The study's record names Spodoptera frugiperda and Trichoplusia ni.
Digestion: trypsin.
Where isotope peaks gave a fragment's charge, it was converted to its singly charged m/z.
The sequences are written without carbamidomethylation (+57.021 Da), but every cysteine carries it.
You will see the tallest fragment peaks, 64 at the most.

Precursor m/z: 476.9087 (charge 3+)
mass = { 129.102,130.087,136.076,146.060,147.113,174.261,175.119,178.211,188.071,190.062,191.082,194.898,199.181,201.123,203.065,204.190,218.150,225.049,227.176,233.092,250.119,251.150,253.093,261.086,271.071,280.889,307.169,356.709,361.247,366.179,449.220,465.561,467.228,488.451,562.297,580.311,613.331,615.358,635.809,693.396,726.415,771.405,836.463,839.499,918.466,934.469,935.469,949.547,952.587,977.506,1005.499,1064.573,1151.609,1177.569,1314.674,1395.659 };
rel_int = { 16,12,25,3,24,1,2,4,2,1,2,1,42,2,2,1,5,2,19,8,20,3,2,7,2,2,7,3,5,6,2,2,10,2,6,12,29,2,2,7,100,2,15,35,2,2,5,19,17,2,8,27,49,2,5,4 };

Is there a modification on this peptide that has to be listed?
None.

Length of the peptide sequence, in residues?
12 residues.

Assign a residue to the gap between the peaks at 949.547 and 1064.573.
Spacing 115.026 -> aspartate (D), residue mass 115.027.

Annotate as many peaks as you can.
147.11: y1 +K | 218.15: y2 +A | 836.46: y7 | 949.55: y8 +L | 1064.57: y9 +D | 1151.61: y10 +S | 1314.67: y11 +Y | 129.10: y1-H2O | 130.09: y1-NH3 | 201.12: y2-NH3 | 261.09: b2-NH3 | 250.12: a2 | 136.08: imm(Y)

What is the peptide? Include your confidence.
NYSDLTRPTYAK
Confidence: secure, 99%

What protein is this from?
Metaxin-1 isoform X1 (LOC113503601, A0A7E5WMU3, Trichoplusia ni), residues 116 to 127.

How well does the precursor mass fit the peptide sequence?
Error in ppm: -0.2 (calculated m/z 476.9088).

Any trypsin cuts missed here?
Count: 0.